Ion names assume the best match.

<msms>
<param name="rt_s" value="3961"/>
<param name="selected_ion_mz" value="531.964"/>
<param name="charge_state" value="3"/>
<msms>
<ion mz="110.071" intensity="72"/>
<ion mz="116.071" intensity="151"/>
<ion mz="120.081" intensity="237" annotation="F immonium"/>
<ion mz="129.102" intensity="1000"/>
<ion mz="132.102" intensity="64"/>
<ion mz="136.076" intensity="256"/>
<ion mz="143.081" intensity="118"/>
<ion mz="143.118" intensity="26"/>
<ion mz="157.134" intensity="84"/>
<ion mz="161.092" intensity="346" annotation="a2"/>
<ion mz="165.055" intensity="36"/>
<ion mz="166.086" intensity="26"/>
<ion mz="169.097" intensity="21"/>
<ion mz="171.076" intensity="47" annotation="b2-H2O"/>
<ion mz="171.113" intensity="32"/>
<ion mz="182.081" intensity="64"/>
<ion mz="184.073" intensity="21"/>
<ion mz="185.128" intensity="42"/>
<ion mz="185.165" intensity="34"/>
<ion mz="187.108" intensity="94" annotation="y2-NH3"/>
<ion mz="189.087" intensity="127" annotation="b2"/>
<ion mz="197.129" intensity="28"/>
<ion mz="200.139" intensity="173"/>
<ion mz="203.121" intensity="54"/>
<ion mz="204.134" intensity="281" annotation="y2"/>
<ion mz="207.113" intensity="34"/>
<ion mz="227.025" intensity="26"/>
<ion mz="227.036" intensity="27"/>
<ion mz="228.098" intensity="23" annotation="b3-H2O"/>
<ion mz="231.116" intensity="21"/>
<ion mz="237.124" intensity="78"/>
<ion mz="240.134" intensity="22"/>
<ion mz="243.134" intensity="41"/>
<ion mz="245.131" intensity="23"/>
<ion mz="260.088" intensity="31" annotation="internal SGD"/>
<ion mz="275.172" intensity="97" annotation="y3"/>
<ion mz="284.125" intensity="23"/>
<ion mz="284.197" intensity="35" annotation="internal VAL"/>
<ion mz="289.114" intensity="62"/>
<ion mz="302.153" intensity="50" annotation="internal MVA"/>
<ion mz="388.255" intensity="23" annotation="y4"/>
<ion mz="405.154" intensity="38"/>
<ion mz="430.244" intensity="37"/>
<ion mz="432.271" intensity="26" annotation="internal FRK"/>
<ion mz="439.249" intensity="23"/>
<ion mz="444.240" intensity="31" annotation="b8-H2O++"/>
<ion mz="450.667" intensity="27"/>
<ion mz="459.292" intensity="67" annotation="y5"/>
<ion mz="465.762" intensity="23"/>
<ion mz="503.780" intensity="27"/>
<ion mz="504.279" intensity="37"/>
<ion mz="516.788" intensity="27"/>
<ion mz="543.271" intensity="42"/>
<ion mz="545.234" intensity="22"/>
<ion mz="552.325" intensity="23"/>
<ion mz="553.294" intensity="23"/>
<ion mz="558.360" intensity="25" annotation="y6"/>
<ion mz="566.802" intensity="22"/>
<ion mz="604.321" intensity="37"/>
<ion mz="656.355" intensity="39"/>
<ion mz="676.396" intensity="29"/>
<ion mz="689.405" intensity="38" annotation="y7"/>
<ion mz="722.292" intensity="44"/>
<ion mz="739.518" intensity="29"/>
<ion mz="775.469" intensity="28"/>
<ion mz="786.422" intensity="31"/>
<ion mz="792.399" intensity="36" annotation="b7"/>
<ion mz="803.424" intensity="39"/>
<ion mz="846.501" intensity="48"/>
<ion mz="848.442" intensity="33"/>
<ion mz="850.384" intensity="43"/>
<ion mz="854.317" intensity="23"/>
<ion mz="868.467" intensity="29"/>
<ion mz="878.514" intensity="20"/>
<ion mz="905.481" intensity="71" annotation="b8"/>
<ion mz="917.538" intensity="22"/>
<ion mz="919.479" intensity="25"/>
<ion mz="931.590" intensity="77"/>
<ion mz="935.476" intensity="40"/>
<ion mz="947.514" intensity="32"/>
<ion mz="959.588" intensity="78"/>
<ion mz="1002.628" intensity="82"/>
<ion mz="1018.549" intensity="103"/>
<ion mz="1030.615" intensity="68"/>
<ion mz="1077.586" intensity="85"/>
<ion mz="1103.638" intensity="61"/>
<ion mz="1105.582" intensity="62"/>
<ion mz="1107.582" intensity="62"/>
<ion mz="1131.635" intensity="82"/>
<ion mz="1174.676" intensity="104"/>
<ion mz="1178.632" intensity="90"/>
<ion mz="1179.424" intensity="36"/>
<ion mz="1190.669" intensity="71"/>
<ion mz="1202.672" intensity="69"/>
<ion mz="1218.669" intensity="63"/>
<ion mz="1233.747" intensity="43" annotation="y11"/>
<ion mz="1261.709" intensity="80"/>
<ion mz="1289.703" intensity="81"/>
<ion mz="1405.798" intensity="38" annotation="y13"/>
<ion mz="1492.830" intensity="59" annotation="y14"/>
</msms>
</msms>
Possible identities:
* TSGDFRKLMVALAKG [0.99]
Cleavages seen: 10 of 14
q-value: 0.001
Precursor neutral mass: 1592.870 Da

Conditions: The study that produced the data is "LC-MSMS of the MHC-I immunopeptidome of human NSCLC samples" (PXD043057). In terms of species, the sample is from Homo sapiens. Sample conditions: material: lung tumor tissue; clinical group: non-small cell lung carcinoma; extract: MHC class I immunoprecipitation (W6/32), eluted peptides. Peptides analyzed as is, no protease digest. Measurements were performed with orbitrap as the instrument.